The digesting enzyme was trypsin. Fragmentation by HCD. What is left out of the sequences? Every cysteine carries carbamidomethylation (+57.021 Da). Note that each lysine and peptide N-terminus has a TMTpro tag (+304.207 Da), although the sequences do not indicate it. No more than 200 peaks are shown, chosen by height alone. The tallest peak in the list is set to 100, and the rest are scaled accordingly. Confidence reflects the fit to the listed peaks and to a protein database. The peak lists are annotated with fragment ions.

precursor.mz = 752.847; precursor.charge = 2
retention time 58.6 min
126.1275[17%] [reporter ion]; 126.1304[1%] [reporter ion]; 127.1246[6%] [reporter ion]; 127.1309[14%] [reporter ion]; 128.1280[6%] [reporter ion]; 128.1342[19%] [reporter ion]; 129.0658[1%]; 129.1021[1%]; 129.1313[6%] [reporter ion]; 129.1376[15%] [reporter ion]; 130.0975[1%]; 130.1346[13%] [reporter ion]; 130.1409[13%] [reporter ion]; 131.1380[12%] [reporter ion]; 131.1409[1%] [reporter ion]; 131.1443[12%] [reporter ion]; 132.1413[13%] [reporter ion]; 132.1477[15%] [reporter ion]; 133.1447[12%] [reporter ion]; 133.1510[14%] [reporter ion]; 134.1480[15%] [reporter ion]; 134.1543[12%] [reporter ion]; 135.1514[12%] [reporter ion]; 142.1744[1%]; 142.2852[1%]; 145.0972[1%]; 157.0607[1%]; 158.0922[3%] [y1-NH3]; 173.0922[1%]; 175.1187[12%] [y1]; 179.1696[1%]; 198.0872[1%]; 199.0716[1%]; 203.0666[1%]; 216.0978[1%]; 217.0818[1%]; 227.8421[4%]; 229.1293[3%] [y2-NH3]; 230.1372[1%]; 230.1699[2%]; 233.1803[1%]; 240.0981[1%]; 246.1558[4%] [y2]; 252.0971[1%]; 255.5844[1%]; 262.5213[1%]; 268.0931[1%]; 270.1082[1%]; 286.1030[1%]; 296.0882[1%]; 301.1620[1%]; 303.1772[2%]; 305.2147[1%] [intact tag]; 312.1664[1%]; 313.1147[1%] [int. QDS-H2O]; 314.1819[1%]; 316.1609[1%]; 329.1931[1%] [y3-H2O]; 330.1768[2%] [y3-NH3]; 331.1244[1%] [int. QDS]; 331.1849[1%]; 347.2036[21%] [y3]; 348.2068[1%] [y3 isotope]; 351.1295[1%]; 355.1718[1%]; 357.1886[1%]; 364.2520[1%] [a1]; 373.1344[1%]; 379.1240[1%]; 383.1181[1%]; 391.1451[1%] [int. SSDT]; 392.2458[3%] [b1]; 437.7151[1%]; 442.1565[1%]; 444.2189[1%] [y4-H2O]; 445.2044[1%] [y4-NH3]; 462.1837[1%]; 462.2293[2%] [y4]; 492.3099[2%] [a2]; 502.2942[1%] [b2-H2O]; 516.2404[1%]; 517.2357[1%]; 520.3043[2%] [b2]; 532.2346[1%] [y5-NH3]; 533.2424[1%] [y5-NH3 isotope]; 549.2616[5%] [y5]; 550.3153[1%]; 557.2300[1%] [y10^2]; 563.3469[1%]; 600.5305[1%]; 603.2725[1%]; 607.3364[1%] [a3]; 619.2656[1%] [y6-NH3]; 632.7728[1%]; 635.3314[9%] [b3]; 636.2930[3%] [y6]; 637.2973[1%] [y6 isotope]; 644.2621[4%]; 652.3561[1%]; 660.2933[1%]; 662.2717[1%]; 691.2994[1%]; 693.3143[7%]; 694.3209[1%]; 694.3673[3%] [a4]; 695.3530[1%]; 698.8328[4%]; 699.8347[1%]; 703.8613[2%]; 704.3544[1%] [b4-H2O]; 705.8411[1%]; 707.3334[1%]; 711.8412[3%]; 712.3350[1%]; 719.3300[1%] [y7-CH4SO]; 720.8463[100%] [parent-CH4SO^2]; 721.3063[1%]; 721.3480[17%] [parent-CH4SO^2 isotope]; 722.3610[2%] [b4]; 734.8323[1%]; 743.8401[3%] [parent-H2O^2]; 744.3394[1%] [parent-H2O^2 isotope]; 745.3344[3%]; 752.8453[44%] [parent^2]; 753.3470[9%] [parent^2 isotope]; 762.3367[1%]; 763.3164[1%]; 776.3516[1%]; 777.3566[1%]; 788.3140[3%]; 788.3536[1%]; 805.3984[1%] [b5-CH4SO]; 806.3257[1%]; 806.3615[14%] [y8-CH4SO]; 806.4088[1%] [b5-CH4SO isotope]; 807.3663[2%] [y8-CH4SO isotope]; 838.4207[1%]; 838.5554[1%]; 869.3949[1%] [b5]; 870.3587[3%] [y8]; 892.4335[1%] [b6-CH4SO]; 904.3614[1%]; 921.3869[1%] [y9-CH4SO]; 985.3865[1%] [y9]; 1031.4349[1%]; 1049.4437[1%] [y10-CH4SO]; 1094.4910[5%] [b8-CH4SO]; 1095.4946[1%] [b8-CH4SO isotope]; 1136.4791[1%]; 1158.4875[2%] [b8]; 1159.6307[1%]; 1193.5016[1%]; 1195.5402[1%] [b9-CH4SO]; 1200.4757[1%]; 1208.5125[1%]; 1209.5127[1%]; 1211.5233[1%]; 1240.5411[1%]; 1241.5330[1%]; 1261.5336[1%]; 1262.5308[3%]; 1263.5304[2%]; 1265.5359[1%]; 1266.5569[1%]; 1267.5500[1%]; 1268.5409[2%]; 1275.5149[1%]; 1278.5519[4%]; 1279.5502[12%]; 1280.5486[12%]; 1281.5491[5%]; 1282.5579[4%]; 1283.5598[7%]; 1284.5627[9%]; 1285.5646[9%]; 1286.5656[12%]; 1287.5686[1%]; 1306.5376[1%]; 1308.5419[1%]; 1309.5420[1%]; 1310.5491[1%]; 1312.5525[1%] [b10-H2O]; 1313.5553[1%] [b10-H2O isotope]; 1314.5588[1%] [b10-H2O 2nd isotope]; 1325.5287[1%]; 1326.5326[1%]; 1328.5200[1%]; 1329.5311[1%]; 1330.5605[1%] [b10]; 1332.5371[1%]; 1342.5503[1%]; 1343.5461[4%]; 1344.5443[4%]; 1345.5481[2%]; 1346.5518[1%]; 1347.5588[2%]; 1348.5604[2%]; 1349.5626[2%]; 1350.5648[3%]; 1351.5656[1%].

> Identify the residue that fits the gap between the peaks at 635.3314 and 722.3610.
They sit 87.0296 apart, and that matches serine (S) (residue mass 87.0320).

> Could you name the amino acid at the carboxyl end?
Arginine, written R.

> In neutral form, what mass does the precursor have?
The neutral mass is 1503.679 Da, from (m/z − 1.00728) × 2.

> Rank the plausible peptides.
#1 SQDSM(ox)SSDTAR [very high]